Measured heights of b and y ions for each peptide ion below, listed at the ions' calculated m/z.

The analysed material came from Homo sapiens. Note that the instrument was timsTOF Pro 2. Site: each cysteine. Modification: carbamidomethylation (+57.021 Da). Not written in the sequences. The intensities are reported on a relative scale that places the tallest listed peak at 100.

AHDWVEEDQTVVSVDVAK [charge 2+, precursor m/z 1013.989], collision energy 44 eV
317.22 66 y3
324.13 92 b3
432.25 19 y4
510.21 57 b4
531.31 51 y5
609.28 23 b5
618.35 19 y6
717.41 19 y7
738.32 45 b6
816.48 19 y8
982.39 92 b8
1045.59 100 y10
1160.62 47 y11
1211.50 40 b10
1418.70 25 y13
1517.77 51 y14

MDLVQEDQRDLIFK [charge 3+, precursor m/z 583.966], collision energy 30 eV
247.07 41 b2
294.18 79 y2
360.16 44 b3
459.23 73 b4
460.27 73 y7++
520.35 17 y4
582.31 76 y9++
587.29 79 b5
635.38 43 y5
646.34 84 y10++
695.87 92 y11++
752.41 100 y12++
809.93 76 y13++
919.54 40 y7
1115.52 65 b9
1163.61 46 y9
1291.66 33 y10

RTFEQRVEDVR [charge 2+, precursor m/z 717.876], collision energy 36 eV
274.19 100 y2
389.21 45 y3
534.27 12 b4
773.43 32 y6
1046.54 46 b8
1161.56 61 b9
1260.63 32 b10